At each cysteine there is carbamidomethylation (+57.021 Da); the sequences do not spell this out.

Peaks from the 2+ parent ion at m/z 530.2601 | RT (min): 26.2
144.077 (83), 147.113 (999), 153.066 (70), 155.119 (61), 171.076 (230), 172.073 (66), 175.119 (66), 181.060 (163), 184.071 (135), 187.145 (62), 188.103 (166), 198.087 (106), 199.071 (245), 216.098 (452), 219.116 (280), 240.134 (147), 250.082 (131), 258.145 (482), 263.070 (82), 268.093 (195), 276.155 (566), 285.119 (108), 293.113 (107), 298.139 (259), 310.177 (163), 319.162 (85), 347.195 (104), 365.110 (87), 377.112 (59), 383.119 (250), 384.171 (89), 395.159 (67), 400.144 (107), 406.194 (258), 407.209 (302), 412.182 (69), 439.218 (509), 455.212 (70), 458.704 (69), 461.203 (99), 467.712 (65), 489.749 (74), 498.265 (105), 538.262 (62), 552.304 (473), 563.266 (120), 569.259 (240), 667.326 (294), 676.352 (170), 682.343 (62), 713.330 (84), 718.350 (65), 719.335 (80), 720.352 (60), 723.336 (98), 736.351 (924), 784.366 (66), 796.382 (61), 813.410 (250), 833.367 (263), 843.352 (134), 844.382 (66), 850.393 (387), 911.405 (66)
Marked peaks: 147.113 y1, 276.155 y2, 347.195 y3, 563.266 y5, 676.352 y6, 813.410 y7, 407.209 y7 2+, 384.171 b3, 713.330 b6, 784.366 b7, 258.145 y2-H2O, 796.382 y7-NH3, 219.116 a2, 498.265 parent-CH4SO 2+
Suggested sequence: M[+15.9949]VHLTDAEK
P(correct): 99%
PTMs: oxidation on M1
Bonds covered: 6 of 8
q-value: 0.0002
Residues the ladder does not order: M1-V2, T5-D6

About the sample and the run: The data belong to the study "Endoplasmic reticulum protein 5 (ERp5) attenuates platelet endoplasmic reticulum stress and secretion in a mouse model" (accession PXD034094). Derived from Mus musculus. The protein sample was treated with trypsin for digestion. Instrument used: Q Exactive HF. Fragmentation used: HCD.